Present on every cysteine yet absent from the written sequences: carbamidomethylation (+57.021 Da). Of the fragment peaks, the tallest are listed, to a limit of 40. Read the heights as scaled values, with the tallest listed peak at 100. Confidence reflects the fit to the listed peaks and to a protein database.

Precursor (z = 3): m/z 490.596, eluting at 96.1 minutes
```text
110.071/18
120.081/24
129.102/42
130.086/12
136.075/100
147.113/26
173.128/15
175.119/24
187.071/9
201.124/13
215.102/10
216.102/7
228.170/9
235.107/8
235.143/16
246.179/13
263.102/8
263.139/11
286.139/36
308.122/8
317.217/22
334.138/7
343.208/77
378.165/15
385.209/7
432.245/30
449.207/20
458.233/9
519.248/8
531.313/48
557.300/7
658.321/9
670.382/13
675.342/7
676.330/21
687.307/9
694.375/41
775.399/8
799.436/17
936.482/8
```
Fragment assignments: {"Imm-H": 110.071, "Imm-Y": 136.075, "a2": 173.128, "y1": 175.119, "b2": 201.124, "int(SYG)": 308.122, "y3": 343.208, "y4": 458.233, "y5": 557.300, "y6": 670.382, "y7": 799.436, "y8": 936.482}
Rank 1: LSYGLHELVDPAR
Posterior probability: 99%
Modifications: none; Elemental formula: C66H104N18O20; Monoisotopic mass: 1468.7674 Da; Bond coverage: 8 of 12; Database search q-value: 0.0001; Source protein: Ribonucleoside-diphosphate reductase (PBANKA_0611600, A0A509AGN9); Position in protein: 66-78; Protein's organism: Plasmodium berghei; Measured neutral mass: 1468.766 Da; Residues the ladder does not order: L1-S2, Y3-L5, P11-A12

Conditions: The proteins were cleaved with trypsin. Spectra were acquired on Q Exactive Plus.